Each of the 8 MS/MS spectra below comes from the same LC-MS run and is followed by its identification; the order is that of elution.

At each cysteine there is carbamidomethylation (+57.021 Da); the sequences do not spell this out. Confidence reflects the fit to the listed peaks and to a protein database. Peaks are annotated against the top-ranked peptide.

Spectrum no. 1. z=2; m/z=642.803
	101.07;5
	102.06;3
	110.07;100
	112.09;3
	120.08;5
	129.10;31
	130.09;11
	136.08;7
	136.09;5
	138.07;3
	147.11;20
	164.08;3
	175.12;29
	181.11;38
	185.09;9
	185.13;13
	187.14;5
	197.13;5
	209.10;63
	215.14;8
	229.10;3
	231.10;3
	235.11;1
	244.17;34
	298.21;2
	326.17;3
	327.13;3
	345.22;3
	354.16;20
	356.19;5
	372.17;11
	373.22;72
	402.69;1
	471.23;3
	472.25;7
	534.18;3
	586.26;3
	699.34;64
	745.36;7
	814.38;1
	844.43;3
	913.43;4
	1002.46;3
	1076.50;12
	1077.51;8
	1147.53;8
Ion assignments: 110.07 is H immonium, 112.09 is R-NH3 immonium, 136.08 is Y immonium, 175.12 is y1, 181.11 is a2, 209.10 is b2, 235.11 is int AY, 327.13 is int DPN, 354.16 is b3-H2O, 356.19 is y3-NH3, 372.17 is b3, 373.22 is y3, 471.23 is b4, 586.26 is b5, 699.34 is y6, 814.38 is y7, 913.43 is y8, 1076.50 is y9, 1147.53 is y10
ID: HAYVDPNDPTR (confident, 99%)
PTMs: none
Formula: C55H81N17O19

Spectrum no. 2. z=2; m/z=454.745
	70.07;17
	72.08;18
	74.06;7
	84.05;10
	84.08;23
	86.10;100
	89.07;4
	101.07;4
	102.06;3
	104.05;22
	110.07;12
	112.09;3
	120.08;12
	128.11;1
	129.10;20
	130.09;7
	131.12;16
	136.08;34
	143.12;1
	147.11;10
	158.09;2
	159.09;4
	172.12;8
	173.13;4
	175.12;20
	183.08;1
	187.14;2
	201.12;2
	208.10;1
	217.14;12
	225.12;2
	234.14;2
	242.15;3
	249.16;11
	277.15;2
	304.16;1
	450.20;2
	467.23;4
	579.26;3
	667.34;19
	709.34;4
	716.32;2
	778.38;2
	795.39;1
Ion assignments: 84.05 is E-H2O immonium, 86.10 is L/I immonium, 101.07 is Q immonium, 102.06 is E immonium, 112.09 is R-NH3 immonium, 136.08 is Y immonium, 158.09 is y1-NH3, 173.13 is int SI-CO, 175.12 is y1, 201.12 is int SI, 225.12 is b2-NH3, 242.15 is b2, 249.16 is int IY-CO, 277.15 is int IY, 304.16 is y2, 450.20 is y3-NH3, 467.23 is y3, 667.34 is y5, 778.38 is y6-NH3, 795.39 is y6
ID: LQSIYER (confident, 98%)
PTMs: none
Formula: C40H65N11O13
Species: Arabidopsis thaliana

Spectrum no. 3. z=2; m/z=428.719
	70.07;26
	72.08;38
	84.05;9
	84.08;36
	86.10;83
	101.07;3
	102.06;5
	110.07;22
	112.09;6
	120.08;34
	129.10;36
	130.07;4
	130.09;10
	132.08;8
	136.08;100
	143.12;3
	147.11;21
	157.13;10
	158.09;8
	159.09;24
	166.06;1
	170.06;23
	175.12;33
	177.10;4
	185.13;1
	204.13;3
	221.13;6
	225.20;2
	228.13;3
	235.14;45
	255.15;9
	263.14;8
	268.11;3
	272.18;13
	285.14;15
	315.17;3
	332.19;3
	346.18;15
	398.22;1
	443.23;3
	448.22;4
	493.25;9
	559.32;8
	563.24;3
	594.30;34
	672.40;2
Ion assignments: 72.08 is V immonium, 112.09 is R-NH3 immonium, 120.08 is F immonium, 136.08 is Y immonium, 158.09 is y1-NH3, 175.12 is y1, 235.14 is a2, 263.14 is b2, 346.18 is y4, 493.25 is y5, 594.30 is y6
ID: YVTFGGGR (fairly confident, 95%)
PTMs: none
Formula: C39H57N11O11

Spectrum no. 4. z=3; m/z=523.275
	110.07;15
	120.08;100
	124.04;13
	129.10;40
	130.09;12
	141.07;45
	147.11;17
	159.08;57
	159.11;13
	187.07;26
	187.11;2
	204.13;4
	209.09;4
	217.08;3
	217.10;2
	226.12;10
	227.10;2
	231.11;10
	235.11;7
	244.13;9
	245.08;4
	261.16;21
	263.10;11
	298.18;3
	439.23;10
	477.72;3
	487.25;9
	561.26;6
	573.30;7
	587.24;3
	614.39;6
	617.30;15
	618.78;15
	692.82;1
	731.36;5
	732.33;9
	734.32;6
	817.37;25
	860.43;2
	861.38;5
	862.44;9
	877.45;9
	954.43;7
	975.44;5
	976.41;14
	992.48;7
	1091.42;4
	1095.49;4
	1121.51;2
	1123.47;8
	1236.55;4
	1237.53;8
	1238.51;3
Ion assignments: 110.07 is H immonium, 129.10 is y1-H2O, 130.09 is y1-NH3, 147.11 is y1, 159.11 is y3 2+, 187.11 is y2-NH3, 204.13 is y2, 477.72 is b8 2+, 573.30 is b5, 614.39 is y6, 617.30 is b11-H2O 2+, 817.37 is b7, 954.43 is b8
ID: SRITDEDHPLSLGK (fairly confident, 90%)
PTMs: none
Formula: C66H110N20O24
Probable second peptide in the scan: GEFDEDARYPENK, charge 3, m/z 523.90; its peaks: 187.07 is b2, 261.16 is y2, 487.25 is y4, 877.45 is y7, 992.48 is y8, 1236.55 is y10

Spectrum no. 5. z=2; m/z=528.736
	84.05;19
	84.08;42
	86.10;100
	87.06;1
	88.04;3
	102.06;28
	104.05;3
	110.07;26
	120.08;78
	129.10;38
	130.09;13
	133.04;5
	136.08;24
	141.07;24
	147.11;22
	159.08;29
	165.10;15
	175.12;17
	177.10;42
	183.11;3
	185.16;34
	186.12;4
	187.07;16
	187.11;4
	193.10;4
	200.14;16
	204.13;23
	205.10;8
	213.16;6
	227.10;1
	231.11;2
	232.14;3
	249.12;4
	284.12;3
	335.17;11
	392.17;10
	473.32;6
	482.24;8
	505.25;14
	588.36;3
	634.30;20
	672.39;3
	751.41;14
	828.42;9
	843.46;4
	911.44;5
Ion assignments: 84.05 is E-H2O immonium, 84.08 is K-NH3 immonium, 88.04 is D immonium, 102.06 is E immonium, 104.05 is M immonium, 120.08 is F immonium, 129.10 is y1-H2O, 130.09 is y1-NH3, 147.11 is y1, 159.08 is a2, 186.12 is y2-H2O, 187.07 is b2, 187.11 is y2-NH3, 204.13 is y2, 335.17 is y3, 482.24 is y4
ID: GESDSVFMGK (confident, 99%)
PTMs: none
Formula: C44H69N11O17S

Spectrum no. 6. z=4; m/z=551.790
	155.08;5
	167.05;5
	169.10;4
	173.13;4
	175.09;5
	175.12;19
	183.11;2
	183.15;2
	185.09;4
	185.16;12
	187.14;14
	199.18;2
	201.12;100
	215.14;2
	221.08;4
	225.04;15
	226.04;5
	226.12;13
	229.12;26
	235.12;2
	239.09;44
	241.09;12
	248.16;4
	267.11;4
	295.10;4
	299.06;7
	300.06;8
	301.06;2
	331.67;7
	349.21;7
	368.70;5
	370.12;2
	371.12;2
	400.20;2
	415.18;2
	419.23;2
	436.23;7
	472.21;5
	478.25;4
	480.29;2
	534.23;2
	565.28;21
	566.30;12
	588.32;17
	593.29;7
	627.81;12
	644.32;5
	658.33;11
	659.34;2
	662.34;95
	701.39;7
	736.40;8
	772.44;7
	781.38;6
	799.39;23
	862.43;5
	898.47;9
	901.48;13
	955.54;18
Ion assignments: 155.08 is int GP, 169.10 is int PA, 185.09 is int PS, 187.14 is int TI-CO, 201.12 is a2, 215.14 is int TI, 226.12 is int GPA, 229.12 is b2, 235.12 is int HP, 248.16 is y2, 267.11 is int EH, 331.67 is y6 2+, 349.21 is y3, 368.70 is b6 2+, 400.20 is y7 2+, 415.18 is int PSET, 419.23 is b7 2+, 436.23 is b12 3+, 478.25 is y4, 565.28 is y5, 588.32 is b11 2+, 627.81 is y12 2+, 644.32 is y6-H2O, 659.34 is y18 3+, 662.34 is y6, 736.40 is b6, 781.38 is y7-H2O, 799.39 is y7, 898.47 is y8
ID: DLLKEHTIGPAMVHPSETTK (confident, 99%)
PTMs: none
Formula: C96H158N26O31S

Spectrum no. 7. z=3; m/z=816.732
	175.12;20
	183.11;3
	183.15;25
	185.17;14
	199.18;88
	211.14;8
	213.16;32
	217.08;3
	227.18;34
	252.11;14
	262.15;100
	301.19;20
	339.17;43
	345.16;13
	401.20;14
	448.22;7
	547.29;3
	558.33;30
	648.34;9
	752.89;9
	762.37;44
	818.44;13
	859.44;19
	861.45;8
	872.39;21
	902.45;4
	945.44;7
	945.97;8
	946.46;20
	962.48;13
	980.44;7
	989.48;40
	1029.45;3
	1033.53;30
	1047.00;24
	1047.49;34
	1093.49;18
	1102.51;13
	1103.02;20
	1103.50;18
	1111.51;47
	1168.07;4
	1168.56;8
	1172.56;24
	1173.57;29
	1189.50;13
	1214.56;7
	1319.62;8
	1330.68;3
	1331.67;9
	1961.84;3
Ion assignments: 175.12 is y1, 199.18 is a2, 227.18 is b2, 262.15 is y2, 448.22 is y4, 547.29 is y5, 648.34 is y6, 752.89 is y14 2+, 762.37 is y7, 861.45 is y8, 902.45 is y17 2+, 945.44 is y9-NH3, 945.97 is y18 2+, 962.48 is y9, 989.48 is y19 2+, 1033.53 is y10, 1047.00 is y20 2+, 1047.49 is y20 2+ M+1, 1102.51 is y21-H2O 2+, 1103.02 is y21-NH3 2+, 1111.51 is y21 2+, 1168.07 is y22 2+, 1168.56 is y22 2+ M+1, 1330.68 is y13-H2O
ID: LLEDSSSPDRLSDATVNTVADSR (confident, 99%)
PTMs: none
Formula: C99H166N30O42

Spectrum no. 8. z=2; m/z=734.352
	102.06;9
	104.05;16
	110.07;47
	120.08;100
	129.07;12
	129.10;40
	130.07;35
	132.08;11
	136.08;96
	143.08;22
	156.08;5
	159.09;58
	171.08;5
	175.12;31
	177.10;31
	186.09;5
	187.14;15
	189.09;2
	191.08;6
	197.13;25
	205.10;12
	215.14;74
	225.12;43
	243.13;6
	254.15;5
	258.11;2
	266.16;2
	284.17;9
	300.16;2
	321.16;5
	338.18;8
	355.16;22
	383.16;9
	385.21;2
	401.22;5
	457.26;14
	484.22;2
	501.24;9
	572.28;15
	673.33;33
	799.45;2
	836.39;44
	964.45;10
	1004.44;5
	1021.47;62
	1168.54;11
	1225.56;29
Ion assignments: 102.06 is a1, 120.08 is F immonium, 136.08 is Y immonium, 175.12 is y1, 177.10 is int GF-CO, 186.09 is int GQ, 205.10 is int GF, 215.14 is a2, 225.12 is b2-H2O, 243.13 is b2, 300.16 is b3, 321.16 is y2-NH3, 338.18 is y2, 484.22 is y3-NH3, 501.24 is y3, 572.28 is y4, 673.33 is y5, 836.39 is y6, 964.45 is y7, 1004.44 is y8-NH3, 1021.47 is y8, 1168.54 is y9, 1225.56 is y10
ID: ELGFGQYTAYYR (confident, 99%)
PTMs: none
Formula: C69H94N16O20

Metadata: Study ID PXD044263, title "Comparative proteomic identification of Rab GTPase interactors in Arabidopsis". The biological source of the sample is Arabidopsis thaliana. Sample conditions: strain: Col-0; material: roots; treatment: naphthyl acetic acid; dose: 5 µM; time: 3 days after treatment (17 days growth); medium: 0.3x Murashige and Skoog, 1% sucrose, liquid; extract: anti-GFP co-immunoprecipitation of crosslinked microsomes. Proteolysis was carried out with trypsin. Recorded on Q Exactive.